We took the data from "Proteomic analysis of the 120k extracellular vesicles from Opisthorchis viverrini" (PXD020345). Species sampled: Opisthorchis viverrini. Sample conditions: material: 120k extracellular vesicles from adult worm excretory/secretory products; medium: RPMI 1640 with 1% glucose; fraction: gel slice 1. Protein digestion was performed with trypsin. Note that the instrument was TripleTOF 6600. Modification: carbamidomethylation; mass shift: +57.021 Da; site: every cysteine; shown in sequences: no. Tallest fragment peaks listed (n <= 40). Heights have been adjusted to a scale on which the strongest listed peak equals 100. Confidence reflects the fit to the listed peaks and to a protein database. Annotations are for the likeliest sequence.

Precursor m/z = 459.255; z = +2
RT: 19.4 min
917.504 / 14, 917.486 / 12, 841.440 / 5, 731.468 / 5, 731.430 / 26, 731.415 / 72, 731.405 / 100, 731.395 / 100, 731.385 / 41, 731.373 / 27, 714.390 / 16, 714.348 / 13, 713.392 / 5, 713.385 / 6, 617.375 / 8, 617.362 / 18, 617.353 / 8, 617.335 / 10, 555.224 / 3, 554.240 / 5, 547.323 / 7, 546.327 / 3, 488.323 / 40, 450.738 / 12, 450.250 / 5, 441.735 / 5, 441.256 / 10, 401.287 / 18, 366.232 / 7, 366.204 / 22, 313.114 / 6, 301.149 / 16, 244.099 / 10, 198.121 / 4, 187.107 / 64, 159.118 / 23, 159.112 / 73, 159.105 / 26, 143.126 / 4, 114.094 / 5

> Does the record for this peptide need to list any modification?
Modifications to report: none.

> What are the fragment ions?
mz,ion
401.287,y3 +LLR
488.323,y4 +S
617.362,y5 +E
731.405,y6 +N
366.204,y6^2
187.107,b2 +SV
301.149,b3 +N
713.392,y6-H2O
714.390,y6-NH3
159.112,a2
450.250,parent-H2O^2
450.738,parent-NH3^2
917.504,parent

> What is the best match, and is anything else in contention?
SVNESLLR
Chance of being right: 95%

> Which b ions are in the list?
b2 and b3.